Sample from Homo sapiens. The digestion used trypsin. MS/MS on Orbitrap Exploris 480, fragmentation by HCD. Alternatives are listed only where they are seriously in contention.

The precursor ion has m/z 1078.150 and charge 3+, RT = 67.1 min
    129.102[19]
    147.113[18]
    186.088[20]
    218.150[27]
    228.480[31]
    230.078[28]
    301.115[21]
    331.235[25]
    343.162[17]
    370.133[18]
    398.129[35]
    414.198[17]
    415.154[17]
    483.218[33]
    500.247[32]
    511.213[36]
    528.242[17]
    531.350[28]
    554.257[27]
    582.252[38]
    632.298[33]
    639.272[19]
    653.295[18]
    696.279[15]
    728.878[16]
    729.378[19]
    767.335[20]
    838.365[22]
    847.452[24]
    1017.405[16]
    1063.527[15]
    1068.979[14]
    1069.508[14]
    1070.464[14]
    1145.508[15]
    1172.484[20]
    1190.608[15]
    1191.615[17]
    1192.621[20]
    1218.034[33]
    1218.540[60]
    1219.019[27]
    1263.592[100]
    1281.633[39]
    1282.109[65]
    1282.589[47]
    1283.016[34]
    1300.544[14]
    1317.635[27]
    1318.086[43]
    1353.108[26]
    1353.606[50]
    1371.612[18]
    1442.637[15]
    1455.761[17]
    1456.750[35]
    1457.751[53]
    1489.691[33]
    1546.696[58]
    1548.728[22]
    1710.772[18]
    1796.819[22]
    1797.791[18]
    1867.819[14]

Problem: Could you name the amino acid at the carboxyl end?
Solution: K, that is, lysine.

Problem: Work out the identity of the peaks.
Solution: 147.113 is y1 +K, 218.150 is y2 +A, 331.235 is y3 +I, 531.350 is y5 +SL, 847.452 is y8 +NSD, 1063.527 is y10 +TD, 1263.592 is y12 +PC, 632.298 is y12^2+, 1489.691 is y14 +PE, 1546.696 is y15 +G, 1796.819 is y17 +SY, 1867.819 is y18 +A, 1218.034 is y23^2+, 1353.108 is y27^2+, 186.088 is b2 +AN, 301.115 is b3 +D, 415.154 is b5 +GG, 528.242 is b6 +L, 129.102 is y1-H2O, 398.129 is b5-NH3, 511.213 is b6-NH3, 582.252 is b7-NH3, 653.295 is b8-NH3, 500.247 is a6, 230.078 is DGG internal, 343.162 is DGGL internal, 639.272 is PAMHMA internal, 1218.540 is y23^2+ M+1, 1353.606 is y27^2+ M+1

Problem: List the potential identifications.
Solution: ANDGGLAAGAPAMHMASYGPEPCTDNSDSLIAK
Probability correct: 0.98

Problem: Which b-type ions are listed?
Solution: b2, b3, b5 and b6.

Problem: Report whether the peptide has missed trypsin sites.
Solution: Missed sites: 0.

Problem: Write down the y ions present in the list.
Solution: y1, y2, y3, y5, y8, y10, y12, y14, y15, y17, y18, y23 and y27.